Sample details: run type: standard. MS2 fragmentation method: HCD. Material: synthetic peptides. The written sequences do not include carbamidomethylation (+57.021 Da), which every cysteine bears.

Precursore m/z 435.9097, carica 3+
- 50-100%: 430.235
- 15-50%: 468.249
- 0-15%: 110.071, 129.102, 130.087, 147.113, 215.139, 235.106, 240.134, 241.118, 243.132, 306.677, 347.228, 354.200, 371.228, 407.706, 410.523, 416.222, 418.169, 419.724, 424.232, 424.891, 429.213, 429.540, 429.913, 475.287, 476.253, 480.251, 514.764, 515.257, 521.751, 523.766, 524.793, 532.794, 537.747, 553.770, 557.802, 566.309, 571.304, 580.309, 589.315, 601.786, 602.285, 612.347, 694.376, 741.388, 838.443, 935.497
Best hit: KELPPEHQSLK (0.99)
Mods: none
Chemical formula: C58H96N16O18
Calculated monoisotopic mass: 1304.7089 Da
Matched intensity: 85%
Stretches of unproven order: none
Annotated peaks: 110.071 is H immonium | 129.102 is y1-H2O | 130.087 is y1-NH3 | 147.113 is y1 | 215.139 is internal EL-CO | 240.134 is b2-H2O | 241.118 is b2-NH3 | 243.132 is internal EL | 306.677 is y5^2+ | 347.228 is y3 | 354.200 is b3-NH3 | 371.228 is b3 | 407.706 is b7-NH3^2+ | 416.222 is b7^2+ | 419.724 is y7^2+ | 430.235 is p-NH3^3+ | 468.249 is y8^2+ | 475.287 is y4 | 480.251 is b8^2+ | 514.764 is b9-H2O^2+ | 515.257 is b9-NH3^2+ | 523.766 is b9^2+ | 524.793 is y9^2+ | 571.304 is b10-H2O^2+ | 580.309 is b10^2+ | 589.315 is y10^2+ | 612.347 is y5 | 694.376 is b6 | 741.388 is y6 | 838.443 is y7 | 935.497 is y8